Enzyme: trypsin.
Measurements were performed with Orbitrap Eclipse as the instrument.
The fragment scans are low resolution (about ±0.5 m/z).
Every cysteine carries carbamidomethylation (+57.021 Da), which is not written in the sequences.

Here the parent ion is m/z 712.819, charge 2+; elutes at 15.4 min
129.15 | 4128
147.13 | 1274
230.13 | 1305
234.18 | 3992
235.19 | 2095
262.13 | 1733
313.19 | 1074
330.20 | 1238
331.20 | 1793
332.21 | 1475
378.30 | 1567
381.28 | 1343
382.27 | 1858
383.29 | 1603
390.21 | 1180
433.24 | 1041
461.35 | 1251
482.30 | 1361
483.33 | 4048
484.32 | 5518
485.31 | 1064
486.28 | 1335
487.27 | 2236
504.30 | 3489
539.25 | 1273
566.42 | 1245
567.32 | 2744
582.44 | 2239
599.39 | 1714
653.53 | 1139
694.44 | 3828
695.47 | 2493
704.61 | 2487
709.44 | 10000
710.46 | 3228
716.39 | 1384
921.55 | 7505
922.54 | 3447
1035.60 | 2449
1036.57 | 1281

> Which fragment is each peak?
147.13 = y1, 378.30 = y3, 709.44 = y6, 921.55 = y8, 461.35 = y8²⁺, 1035.60 = y9, 582.44 = y10²⁺, 262.13 = b2, 390.21 = b3, 504.30 = b4, 716.39 = b6, 129.15 = y1-H2O, 486.28 = b4-H2O, 487.27 = b4-NH3, 234.18 = a2, 710.46 = y6+i, 922.54 = y8+i, 1036.57 = y9+i

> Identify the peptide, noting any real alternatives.
CTKNPDPSFCAK
Match confidence: 0.99

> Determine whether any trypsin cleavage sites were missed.
Cleavage was missed after K3, for a total of 1.

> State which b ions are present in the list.
b2, b3, b4 and b6.

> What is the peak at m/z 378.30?
The peak at m/z 378.30 is the ion y3, which here means the last 3 residues (CAK), charge 1+.